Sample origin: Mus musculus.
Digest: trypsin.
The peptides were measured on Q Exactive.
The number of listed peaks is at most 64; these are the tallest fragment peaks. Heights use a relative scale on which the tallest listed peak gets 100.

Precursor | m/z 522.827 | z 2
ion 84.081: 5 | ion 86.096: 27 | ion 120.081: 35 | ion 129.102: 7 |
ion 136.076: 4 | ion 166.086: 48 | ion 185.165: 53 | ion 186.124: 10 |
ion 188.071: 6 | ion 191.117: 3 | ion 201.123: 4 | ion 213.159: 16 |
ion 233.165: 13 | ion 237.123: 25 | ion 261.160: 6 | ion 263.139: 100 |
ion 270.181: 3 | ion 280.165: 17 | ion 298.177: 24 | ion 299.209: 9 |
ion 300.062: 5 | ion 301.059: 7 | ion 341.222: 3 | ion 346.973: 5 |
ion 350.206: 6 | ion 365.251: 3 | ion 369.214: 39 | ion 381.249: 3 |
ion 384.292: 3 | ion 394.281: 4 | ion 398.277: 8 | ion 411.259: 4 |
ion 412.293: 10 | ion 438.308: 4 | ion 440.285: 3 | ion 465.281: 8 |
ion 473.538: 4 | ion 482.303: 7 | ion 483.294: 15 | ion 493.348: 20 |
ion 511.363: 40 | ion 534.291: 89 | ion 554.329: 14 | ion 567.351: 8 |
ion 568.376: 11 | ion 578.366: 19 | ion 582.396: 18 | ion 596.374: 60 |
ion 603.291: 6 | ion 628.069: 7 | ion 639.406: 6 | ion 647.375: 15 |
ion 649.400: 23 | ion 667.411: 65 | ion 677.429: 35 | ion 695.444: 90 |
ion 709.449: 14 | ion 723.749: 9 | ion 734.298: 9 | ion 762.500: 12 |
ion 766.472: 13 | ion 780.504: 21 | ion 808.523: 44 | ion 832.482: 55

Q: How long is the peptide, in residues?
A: Residues: 10.

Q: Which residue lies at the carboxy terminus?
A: F, that is, phenylalanine.

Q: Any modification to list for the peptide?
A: None to report.

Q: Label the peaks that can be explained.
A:
  84.081 immonium K-NH3
  86.096 immonium L/I
  120.081 immonium F
  166.086 y1
  185.165 a2
  186.124 internal GK
  201.123 internal SL
  213.159 b2
  237.123 y2
  270.181 b3
  280.165 internal LPS-H2O
  298.177 internal LPS
  299.209 internal LGK
  350.206 y3
  369.214 internal PSLA
  381.249 b4-NH3
  398.277 b4
  411.259 internal LPSL
  412.293 internal LGKL
  440.285 b9²⁺
  493.348 b5-H2O
  511.363 b5
  534.291 y5
  647.375 y6
  677.429 b7-H2O
  695.444 b7
  808.523 b8
  832.482 y8

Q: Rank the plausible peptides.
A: VLGKLPSLAF
Confidence: 99%

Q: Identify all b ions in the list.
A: b2, b3, b4, b5, b7, b8 and b9.

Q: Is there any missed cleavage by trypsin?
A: The missed-cleavage count is 1, with no cut after K4.

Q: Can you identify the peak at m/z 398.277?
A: The peak at m/z 398.277 is the ion b4, which here means the first 4 residues (VLGK), charge 1+.

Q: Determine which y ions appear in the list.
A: y1, y2, y3, y5, y6 and y8.